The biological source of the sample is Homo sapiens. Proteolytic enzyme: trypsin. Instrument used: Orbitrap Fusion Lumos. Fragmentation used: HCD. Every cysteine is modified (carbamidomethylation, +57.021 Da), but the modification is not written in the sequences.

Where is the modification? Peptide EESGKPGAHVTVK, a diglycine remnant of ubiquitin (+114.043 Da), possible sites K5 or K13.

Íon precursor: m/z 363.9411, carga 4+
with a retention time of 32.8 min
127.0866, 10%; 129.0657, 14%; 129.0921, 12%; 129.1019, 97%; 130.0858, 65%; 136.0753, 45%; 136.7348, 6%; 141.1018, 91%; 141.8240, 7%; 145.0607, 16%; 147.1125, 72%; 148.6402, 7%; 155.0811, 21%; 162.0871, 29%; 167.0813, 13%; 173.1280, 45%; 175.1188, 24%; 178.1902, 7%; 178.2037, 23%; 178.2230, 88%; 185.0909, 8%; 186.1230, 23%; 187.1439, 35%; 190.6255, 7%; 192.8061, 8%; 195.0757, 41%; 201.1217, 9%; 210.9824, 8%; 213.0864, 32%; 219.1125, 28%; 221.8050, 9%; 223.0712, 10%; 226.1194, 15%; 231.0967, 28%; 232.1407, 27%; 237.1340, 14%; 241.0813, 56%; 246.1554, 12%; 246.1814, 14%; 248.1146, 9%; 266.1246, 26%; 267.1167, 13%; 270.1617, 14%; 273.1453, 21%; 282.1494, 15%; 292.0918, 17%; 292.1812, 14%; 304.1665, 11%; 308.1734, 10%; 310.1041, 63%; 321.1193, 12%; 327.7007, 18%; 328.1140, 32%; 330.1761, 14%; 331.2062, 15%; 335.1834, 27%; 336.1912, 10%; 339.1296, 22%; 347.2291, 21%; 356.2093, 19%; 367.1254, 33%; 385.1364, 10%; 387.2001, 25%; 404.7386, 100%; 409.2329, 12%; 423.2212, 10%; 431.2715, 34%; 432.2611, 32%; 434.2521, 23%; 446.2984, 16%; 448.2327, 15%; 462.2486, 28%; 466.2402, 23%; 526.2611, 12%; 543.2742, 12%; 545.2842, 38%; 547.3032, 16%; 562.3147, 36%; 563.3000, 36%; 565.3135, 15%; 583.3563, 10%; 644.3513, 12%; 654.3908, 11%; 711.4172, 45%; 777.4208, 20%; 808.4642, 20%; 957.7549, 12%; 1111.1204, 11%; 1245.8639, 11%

There is a fit between y1 at 147.1125, y8^2 at 404.7386 and y7 at 711.4172 and K5, and none between y1 at 147.1125, y8^2 at 404.7386 and y7 at 711.4172 and K13. Answer: K5 (EESGK(+114.04)PGAHVTVK).

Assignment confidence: almost certain, 99%
Fragment ions: 147.1125 y1 +K, 246.1814 y2 +V, 347.2291 y3 +T, 446.2984 y4 +V, 583.3563 y5 +H, 292.1812 y5^2, 654.3908 y6 +A, 327.7007 y6^2, 711.4172 y7 +G, 356.2093 y7^2, 808.4642 y8 +P, 404.7386 y8^2, 270.1617 y8^3, 129.1019 y1-H2O, 130.0858 y1-NH3, 241.0813 b2-H2O, 328.1140 b3-H2O, 385.1364 b4-H2O, 231.0967 a2, 226.1194 int. PGA, 266.1246 int. GAH, 308.1734 int. AHV, 387.2001 int. SGK(+114.04), 462.2486 int. PGAHV